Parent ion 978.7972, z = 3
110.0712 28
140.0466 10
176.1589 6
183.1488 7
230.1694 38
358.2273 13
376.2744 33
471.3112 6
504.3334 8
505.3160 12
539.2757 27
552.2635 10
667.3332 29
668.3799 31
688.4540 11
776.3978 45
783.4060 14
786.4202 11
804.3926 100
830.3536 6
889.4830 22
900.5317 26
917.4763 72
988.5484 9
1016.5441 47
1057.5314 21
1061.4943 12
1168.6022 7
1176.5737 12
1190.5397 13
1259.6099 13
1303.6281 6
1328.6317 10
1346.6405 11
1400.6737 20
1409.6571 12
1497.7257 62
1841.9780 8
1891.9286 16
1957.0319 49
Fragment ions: y1 +K(+229.16) = 376.27, y2 +E = 505.32, y3 +Y = 668.38, y4 +D = 783.41, y6 +DY = 1061.49, y7 +E = 1190.54, y8 +L = 1303.63, y9 +P = 1400.67, y10 +P = 1497.73, b3 +(+229.16)-HGD = 539.28, b4 +Q = 667.33, b5 +H = 804.39, b6 +L = 917.48, b7 +V = 1016.54, b8 +C(+57.02) = 1176.57, b9-H2O = 1259.61, a5 = 776.40, a6 = 889.48, a7 = 988.55, int. PPLED = 552.26, imm H = 110.07, intact tag = 230.17
Candidates: {"(+229.16)-HGDQHLVC(+57.02)TC(+57.02)PPLEDYDYEK(+229.16)": "99%"}
Modified residues: a TMT 6/10/11-plex tag on the N-terminus, carbamidomethylation on C8, carbamidomethylation on C10 and a TMT 6/10/11-plex tag on K20
Elemental formula: C122[13C]8H194N30[15N]2O41S2
Mass error: -1.1 ppm
Share of listed intensity explained: 73%
Protein: glycine dehydrogenase (aminomethyl-transferring) (NEMVEDRAFT_v1g173380, A7SR35)
Location: 545-564
Organism: Nematostella vectensis
Measured neutral mass: 2933.370 Da
Order not fixed by the main ion series: H1-D3, T9-C10, D15-Y16

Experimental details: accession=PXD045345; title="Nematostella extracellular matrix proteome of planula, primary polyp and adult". The origin of the sample is Nematostella vectensis. Proteolysis: trypsin. Spectra were acquired on Q Exactive.